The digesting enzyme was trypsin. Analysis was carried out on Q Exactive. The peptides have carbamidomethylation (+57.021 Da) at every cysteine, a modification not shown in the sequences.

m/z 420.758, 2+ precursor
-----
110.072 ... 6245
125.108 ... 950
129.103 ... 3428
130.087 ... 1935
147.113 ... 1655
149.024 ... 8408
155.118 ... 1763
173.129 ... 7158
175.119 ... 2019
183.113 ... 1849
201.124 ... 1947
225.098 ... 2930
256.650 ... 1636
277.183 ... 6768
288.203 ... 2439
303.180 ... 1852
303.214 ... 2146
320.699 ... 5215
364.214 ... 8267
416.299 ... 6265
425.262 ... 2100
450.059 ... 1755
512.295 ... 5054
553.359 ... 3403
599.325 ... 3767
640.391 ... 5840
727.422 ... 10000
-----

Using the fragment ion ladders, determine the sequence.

A precursor at m/z 420.758 with charge 2+ means a neutral mass of 839.501 Da.

The y ions, taken from the C-terminus, build up from water plus a proton (19.018):
y1 147.113: +128.095 = K
y2 303.214: +156.101 = R
y3 416.299: +113.085 = L/I
y4 553.359: +137.060 = H
y5 640.391: +87.032 = S
y6 727.422: +87.031 = S
MH+ - last y ion: 113.09 = L/I

Sequence matched: LSSHLRK (theoretical mass 839.498 Da). Note that the steps do not separate L from I.

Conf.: 99%
Assigned peaks: 147.113 is y1 +K | 303.214 is y2 +R | 416.299 is y3 +L | 553.359 is y4 +H | 277.183 is y4++ | 640.391 is y5 +S | 320.699 is y5++ | 727.422 is y6 +S | 364.214 is y6++ | 201.124 is b2 +LS | 129.103 is y1-H2O | 130.087 is y1-NH3 | 183.113 is b2-H2O | 173.129 is a2 | 225.098 is int SH | 110.072 is imm. H